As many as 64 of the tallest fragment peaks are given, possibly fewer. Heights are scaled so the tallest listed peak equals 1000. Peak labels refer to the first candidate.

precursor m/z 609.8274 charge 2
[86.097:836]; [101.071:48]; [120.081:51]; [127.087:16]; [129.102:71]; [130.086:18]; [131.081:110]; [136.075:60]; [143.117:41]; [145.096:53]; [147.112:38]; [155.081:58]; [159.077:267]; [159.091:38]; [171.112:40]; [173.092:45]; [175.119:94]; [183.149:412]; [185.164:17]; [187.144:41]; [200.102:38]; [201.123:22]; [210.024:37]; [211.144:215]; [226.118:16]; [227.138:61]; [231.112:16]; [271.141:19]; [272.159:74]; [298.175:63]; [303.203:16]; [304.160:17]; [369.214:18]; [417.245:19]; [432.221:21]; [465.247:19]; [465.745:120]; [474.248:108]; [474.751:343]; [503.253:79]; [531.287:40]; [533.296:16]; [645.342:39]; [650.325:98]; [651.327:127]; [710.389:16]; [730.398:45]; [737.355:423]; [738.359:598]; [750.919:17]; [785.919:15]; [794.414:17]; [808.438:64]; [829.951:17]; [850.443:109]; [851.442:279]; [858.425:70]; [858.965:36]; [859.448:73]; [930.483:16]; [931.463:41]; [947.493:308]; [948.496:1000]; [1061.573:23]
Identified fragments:
| m/z | ion |
|---|---|
| 175.119 | y1 |
| 304.160 | y2 |
| 432.221 | y3 |
| 503.253 | y4 |
| 650.325 | y5 |
| 737.355 | y6 |
| 850.443 | y7 |
| 947.493 | y8 |
| 474.248 | y8(2+) |
| 159.077 | b2 |
| 272.159 | b3 |
| 369.214 | b4 |
| 930.483 | y8-NH3 |
| 465.247 | y8-H2O(2+) |
| 465.745 | y8-NH3(2+) |
| 131.081 | a2 |
| 298.175 | int(PLS) |
| 86.097 | immonium L/I |
| 101.071 | immonium Q |
| 120.081 | immonium F |
Putative peptide: SALPLSFAQER, firm, 99%
Modifications: none
Formula: C54H87N15O17
Error: -0.2 ppm
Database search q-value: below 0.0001
Source protein: Condensation domain-containing protein involved in non-ribosomal peptide synthesis (RAM_31965, A0A9R0P1Z3)
Residues: 38-48
Protein's organism: Amycolatopsis mediterranei
Neutral mass: 1217.640 Da

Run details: This one is from Amycolatopsis mediterranei S699. The sample: material: cells. Proteins were cut into peptides with trypsin. Spectra were acquired on Q Exactive.